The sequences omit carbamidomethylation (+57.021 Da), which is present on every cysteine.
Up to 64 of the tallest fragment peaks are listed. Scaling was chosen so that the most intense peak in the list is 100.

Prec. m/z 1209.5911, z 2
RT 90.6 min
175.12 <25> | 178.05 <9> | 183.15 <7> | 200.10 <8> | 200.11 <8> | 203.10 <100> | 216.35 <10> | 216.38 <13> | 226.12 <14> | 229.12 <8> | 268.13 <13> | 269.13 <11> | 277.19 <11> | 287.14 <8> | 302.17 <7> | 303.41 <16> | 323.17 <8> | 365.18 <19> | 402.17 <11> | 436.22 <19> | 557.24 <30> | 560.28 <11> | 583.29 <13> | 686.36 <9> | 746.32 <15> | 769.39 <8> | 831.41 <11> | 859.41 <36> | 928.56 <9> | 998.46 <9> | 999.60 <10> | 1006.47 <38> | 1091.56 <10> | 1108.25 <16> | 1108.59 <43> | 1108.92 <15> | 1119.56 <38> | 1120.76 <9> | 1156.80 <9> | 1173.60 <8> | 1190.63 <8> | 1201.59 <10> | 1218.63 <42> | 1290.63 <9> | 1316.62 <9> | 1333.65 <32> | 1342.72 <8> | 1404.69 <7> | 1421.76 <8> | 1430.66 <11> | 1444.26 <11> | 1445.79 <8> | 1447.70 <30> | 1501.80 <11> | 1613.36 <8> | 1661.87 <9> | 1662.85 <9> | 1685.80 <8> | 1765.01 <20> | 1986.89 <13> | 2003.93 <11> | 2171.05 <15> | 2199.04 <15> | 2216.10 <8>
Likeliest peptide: [+43.0058]-RSDGTWLFLVDNPWGTDIVPS
Probability: 0.85
Calculated monoisotopic mass: 2417.1652 Da | Matched intensity: 50% | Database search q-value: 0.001 | Protein match: SnoaL-like domain-containing protein (NITINOP_1168, A0A0S4KQV6) | Residues: 108-128 | Neutral mass: 2417.168 Da | Order taken from the database: S2-D3, G4-W6, P13-D17, P20-S21
Fragment annotation: 203.10 = y2; 302.17 = y3; 200.11 = b1; 402.17 = b3; 746.32 = b6; 859.41 = b7; 1006.47 = b8; 1119.56 = b9; 1218.63 = b10; 1333.65 = b11; 1447.70 = b12; 2003.93 = b17; 2216.10 = b19; 1201.59 = b10-NH3; 1316.62 = b11-NH3; 1430.66 = b12-NH3; 1986.89 = b17-NH3; 2199.04 = b19-NH3; 831.41 = a7; 1190.63 = a10; 229.12 = int. DI; 557.24 = int. PWGTD

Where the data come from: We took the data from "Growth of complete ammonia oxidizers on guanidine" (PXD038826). Species of origin: Candidatus Nitrospira inopinata. Proteomics of the comammox bacterium Nitrospira inopinata grown on guanidine or ammonium as sole substrate. The design compares protein expression between the two substrate treatments, with replicate cultures. The enzyme used for digestion was trypsin. Fragmentation was carried out by HCD, with Q Exactive HF as the instrument.